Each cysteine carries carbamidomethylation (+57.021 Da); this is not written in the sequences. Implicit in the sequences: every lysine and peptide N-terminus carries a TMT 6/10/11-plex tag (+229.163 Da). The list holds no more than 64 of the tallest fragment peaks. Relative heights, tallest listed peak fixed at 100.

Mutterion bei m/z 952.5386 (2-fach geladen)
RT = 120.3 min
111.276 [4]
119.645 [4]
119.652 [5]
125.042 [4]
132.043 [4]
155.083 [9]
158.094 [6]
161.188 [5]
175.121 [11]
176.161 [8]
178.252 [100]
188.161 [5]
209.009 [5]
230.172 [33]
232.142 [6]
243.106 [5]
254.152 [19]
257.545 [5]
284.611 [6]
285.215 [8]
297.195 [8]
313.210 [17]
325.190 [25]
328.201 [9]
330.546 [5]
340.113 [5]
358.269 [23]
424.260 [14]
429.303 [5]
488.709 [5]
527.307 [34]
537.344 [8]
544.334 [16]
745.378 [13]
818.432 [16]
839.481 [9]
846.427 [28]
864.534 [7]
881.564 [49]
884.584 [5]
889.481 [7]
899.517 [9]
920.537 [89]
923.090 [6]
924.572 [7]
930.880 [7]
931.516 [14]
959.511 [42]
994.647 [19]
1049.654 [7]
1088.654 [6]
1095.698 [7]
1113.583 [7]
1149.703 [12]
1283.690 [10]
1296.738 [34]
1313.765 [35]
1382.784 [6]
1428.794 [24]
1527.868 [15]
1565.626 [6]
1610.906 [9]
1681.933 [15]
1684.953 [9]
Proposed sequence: M(ox)VDW(diox)TIPGVAVILGR
Assignment confidence: strong
Lower-ranked matches: -
Modified residues: oxidation on M1 and dioxidation on W4; Molecular formula: C83[13C]4H143N20[15N]O24S; Calculated mass: 1903.0440 Da; Error: +9.8 ppm; Bonds covered: 8 of 14; Protein's organism: Desulfitobacterium hafniense; Neutral mass: 1903.063 Da; Order not shown by the fragments: P7-L13
Peak identities: 920.537 precursor-CH4SO²⁺ | 881.564 y9 | 959.511 b6-CH4SO | 1313.765 y12 | 1296.738 y12-NH3 | 527.307 b3-CH4SO | 230.172 intact tag | 846.427 b5-CH4SO | 325.190 internal PGVA | 1428.794 y13 | 254.152 internal PGV | 994.647 y10 | 1527.868 y14 | 424.260 internal PGVAV | 745.378 b4-CH4SO | 175.121 y1 | 1283.690 b10-CH4SO | 328.201 y3-NH3 | 537.344 internal PGVAVI | 864.534 y9-NH3 | 1095.698 y11 | 1113.583 b8-CH4SO | 232.142 y2 | 158.094 y1-NH3

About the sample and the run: The sample comes from Desulfitobacterium hafniense DCB-2. Sample conditions: strain: DCB-2; material: cells; extract: OFF-Gel peptide fraction; fraction: 06. The protease used was trypsin. The peptide ions were fragmented by HCD; the mass spectrometer was Orbitrap Fusion Lumos.